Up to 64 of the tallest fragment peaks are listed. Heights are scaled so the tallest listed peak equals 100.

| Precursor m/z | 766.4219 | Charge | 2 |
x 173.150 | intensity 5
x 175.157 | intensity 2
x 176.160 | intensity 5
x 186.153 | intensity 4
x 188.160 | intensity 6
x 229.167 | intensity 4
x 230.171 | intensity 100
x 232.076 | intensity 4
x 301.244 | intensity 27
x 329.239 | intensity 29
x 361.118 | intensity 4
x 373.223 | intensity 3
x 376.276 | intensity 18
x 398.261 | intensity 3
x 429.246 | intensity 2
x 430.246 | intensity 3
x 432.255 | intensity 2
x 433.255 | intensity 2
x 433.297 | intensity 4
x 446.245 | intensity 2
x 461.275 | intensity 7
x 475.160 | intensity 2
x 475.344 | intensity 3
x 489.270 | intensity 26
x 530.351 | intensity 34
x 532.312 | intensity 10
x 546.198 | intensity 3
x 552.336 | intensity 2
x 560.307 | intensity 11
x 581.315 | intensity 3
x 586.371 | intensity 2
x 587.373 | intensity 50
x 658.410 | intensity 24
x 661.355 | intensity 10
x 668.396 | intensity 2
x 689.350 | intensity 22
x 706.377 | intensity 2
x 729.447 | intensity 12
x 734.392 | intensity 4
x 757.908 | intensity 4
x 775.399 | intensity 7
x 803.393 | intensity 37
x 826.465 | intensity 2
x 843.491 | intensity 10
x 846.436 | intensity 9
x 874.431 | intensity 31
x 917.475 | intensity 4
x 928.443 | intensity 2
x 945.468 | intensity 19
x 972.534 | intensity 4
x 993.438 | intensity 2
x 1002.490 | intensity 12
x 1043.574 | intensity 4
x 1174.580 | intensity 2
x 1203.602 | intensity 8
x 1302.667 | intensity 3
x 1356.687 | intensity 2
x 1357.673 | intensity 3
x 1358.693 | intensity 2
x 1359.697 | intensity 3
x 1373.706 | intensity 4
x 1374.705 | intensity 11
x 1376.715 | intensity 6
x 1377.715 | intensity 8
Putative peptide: (+229.16)-VC(+57.02)AENAAGPGK(+229.16)
Estimated probability: 0.99
Calculated mass: 1530.8230 Da
Mass error: +4.1 ppm
Bond coverage: 10 of 10
Protein: Titin (Ttn, A2ASS6)
Residues: 16765-16775
Residues the ladder does not order: none
Ions assigned:
whole tag	230.171
C(+57.02)A internal	232.076
a(1)	301.244
b(1)	329.239
C(+57.02)AE internal	361.118
y(1)	376.276
y(2)	433.297
a(2)	461.275
C(+57.02)AEN internal	475.160
b(2)	489.270
y(3)	530.351
a(3)	532.312
b(3)	560.307
y(4)	587.373
y(5)	658.410
a(4)	661.355
b(4)	689.350
y(6)	729.447
p-NH3^2	757.908
a(5)	775.399
b(5)	803.393
y(7)-NH3	826.465
y(7)	843.491
a(6)	846.436
b(6)	874.431
a(7)	917.475
b(7)-NH3	928.443
b(7)	945.468
y(8)	972.534
b(8)	1002.490
y(9)	1043.574
y(10)	1203.602

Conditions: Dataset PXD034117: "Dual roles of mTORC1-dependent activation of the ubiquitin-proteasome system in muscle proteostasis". Sampled organism(s): Mus musculus. Experimental condition: material: skeletal muscle. The proteins were cleaved with trypsin. Mass spectrometer: Q Exactive HF.